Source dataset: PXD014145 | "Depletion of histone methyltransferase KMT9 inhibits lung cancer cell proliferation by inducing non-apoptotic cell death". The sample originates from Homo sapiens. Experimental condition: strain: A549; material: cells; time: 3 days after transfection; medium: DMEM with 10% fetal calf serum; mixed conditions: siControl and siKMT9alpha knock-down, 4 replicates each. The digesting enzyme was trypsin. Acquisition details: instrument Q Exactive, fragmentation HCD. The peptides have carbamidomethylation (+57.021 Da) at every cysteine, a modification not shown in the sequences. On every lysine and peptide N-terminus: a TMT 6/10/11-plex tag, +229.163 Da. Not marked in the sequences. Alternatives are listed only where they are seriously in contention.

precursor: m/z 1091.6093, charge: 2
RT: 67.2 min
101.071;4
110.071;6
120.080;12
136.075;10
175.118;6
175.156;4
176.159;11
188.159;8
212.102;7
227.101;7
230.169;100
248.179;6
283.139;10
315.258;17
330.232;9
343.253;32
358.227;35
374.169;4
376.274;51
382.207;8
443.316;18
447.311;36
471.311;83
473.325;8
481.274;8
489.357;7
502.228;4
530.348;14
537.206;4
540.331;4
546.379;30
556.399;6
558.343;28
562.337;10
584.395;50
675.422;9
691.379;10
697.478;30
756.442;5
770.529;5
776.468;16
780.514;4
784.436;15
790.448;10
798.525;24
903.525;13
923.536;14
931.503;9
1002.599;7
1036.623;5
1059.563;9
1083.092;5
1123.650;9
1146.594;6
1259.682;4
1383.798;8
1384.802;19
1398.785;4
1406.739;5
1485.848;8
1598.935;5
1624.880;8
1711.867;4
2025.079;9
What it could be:
- LQSPEFQSLFTEGLK: near certain
Modified residues: only the fixed ones | Explained intensity: 59% | Cleavages seen: 13 of 14 | From protein: CCA tRNA nucleotidyltransferase 1, mitochondrial (TRNT1, Q96Q11) | Residues: 32-46 | Organism: Homo sapiens | Stretches of unproven order: P4-E5
Fragment matches: immonium Q at 101.071, immonium F at 120.080, int PE at 227.101, cleaved tag at 230.169, a1 at 315.258, b1 at 343.253, int PEF at 374.169, y1 at 376.274, a2 at 443.316, b2 at 471.311, y2 at 489.357, int PEFQ at 502.228, a3 at 530.348, b3-18 at 540.331, y3 at 546.379, b3 at 558.343, y4 at 675.422, y10-17^2 at 691.379, a5 at 756.442, y5 at 776.468, b5 at 784.436, y6 at 923.536, b6 at 931.503, y7 at 1036.623, b7 at 1059.563, precursor-17^2 at 1083.092, y8 at 1123.650, b8 at 1146.594, b9 at 1259.682, y10 at 1398.785, b10 at 1406.739, y12 at 1624.880